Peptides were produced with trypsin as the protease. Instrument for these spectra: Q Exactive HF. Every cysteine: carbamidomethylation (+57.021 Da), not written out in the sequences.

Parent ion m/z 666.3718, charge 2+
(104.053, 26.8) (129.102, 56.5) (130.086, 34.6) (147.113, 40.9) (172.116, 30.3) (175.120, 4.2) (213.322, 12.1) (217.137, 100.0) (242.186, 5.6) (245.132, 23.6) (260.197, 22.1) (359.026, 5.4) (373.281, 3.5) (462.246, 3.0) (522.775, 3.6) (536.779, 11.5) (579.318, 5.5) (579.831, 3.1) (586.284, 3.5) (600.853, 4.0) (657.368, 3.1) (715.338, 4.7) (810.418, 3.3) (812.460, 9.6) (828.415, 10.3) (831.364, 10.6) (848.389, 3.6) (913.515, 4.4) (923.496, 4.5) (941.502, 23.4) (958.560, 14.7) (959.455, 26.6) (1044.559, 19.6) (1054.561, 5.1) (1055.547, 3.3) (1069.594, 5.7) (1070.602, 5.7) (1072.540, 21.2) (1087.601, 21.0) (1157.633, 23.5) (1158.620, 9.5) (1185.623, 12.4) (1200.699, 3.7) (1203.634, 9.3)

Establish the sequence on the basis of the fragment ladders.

The precursor's neutral mass is 1330.729 Da, given m/z 666.3718 and charge 2+.

y series (read from the C-terminus; start 19.018, water plus a proton):
y1 147.113: +128.095 = K
y2 260.197: +113.084 = L/I
y3 373.281: +113.084 = L/I
y? 958.560: +585.279 = residues not identified by this step
y? 1087.601: +129.041 = E
y? 1200.699: +113.098 = L/I
From the end of the y ladder to the whole peptide (MH+): 131.04 = M

From a start of one proton (1.007), the b ions read from the N-terminal end:
b2 245.132: +244.125 = a gap (could be F + P, or L/I + M, in either order)
b? 831.364: +586.232 = residues not identified by this step
b? 959.455: +128.091 = K
b? 1072.540: +113.085 = L/I
b? 1185.623: +113.083 = L/I
Subtracting water and the last b ion from MH+: 128.10 = K

b 831.364 plus y 958.560 differs from the neutral mass plus two protons by 457.18 = residues not identified by this step

Combined: MLE<gap 457.18>KLLK. These steps give only the mass of each gap. Read L as L or I.

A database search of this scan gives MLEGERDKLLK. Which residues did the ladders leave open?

- GERD: calculated 457.192, observed 457.18
Its calculated mass is 1330.728 Da, and the precursor gives 1330.729.

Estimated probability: 99%
Ions assigned: y1 147.113 | y2 260.197 | y3 373.281 | y8 958.560 | y9 1087.601 | y10 1200.699 | y10++ 600.853 | b2 245.132 | b7 831.364 | b8 959.455 | b9 1072.540 | b9++ 536.779 | b10 1185.623 | y1-H2O 129.102 | y1-NH3 130.086 | y2-H2O 242.186 | y9-H2O 1069.594 | y9-NH3 1070.602 | a2 217.137 | a10 1157.633 | precursor-H2O++ 657.368 | M immonium 104.053